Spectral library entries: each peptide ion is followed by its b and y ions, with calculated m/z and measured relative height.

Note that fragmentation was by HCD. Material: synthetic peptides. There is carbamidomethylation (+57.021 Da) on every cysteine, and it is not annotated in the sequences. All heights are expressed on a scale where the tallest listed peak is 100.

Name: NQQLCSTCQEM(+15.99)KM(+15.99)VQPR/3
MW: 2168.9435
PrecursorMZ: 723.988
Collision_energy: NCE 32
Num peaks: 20
175.119 18 y1
243.109 100 b2
272.172 72 y2
371.167 63 b3
400.230 35 y3
461.236 8 y7++
484.251 15 b4
499.299 27 y4
644.282 9 b5
646.334 21 y5
669.802 16 y10++
720.326 22 y11++
763.842 57 y12++
774.429 15 y6
843.857 72 y13++
900.399 55 y14++
921.464 14 y7
964.428 26 y15++
1050.507 14 y8
1178.566 5 y9

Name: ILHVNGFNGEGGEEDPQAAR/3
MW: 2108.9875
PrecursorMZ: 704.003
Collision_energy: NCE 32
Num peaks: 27
175.119 9 y1
227.175 2 b2
246.156 6 y2
271.656 14 y5++
317.193 10 y3
364.234 15 b3
445.252 2 y4
448.243 2 b8++
463.303 7 b4
476.754 4 b9++
542.305 100 y5
577.346 5 b5
634.367 7 b6
657.331 22 y6
781.436 12 b7
786.374 29 y7
895.478 10 b8
915.417 7 y8
952.500 11 b9
972.438 10 y9
1029.460 28 y10
1081.542 9 b10
1138.564 4 b11
1158.502 2 y11
1195.585 4 b12
1215.524 2 y12
1324.628 2 b13

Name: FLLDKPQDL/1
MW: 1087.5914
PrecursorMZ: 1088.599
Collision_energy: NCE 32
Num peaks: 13
132.102 2 y1
261.160 100 b2
374.244 16 b3
375.187 3 y3
472.240 67 y4
489.271 39 b4
600.335 26 y5
617.366 16 b5
714.419 8 b6
715.362 13 y6
828.446 7 y7
842.477 4 b7
957.504 9 b8

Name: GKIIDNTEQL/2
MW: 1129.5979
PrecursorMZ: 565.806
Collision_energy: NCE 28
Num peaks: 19
132.102 70 y1
186.124 53 b2
260.160 76 y2
299.208 46 b3
371.708 7 b7++
389.203 6 y3
412.292 100 b4
436.230 20 b8++
490.251 5 y4
500.259 7 b9++
527.319 34 b5
604.294 2 y5
641.362 13 b6
719.321 5 y6
742.409 27 b7
832.405 2 y7
871.452 68 b8
945.489 1 y8
999.511 40 b9

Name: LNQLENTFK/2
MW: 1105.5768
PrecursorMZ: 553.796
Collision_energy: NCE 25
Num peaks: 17
147.113 11 y1
228.134 72 b2
294.181 14 y2
356.193 42 b3
395.229 9 y3
440.232 20 y7++
469.277 9 b4
497.254 32 y8++
509.272 30 y4
598.320 3 b5
638.314 83 y5
712.362 1 b6
751.398 92 y6
813.410 1 b7
879.457 100 y7
960.479 3 b8
993.500 35 y8

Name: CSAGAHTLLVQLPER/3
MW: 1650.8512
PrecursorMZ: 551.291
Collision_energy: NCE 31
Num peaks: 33
175.119 19 y1
201.111 13 y3++
248.070 17 b2
257.653 3 y4++
292.616 10 b6++
304.162 3 y2
319.107 6 b3
321.682 2 y5++
343.140 27 b7++
371.216 1 y6++
399.682 25 b8++
401.214 89 y3
447.166 1 b5
456.224 16 b9++
505.758 7 b10++
514.298 61 y4
569.787 3 b11++
584.225 9 b6
603.354 11 y10++
626.329 7 b12++
642.357 100 y5
667.383 5 y12++
685.272 11 b7
702.902 25 y13++
741.425 70 y6
746.418 19 y14++
798.356 25 b8
854.509 47 y7
911.440 35 b9
967.594 26 y8
1010.509 15 b10
1068.641 17 y9
1138.567 5 b11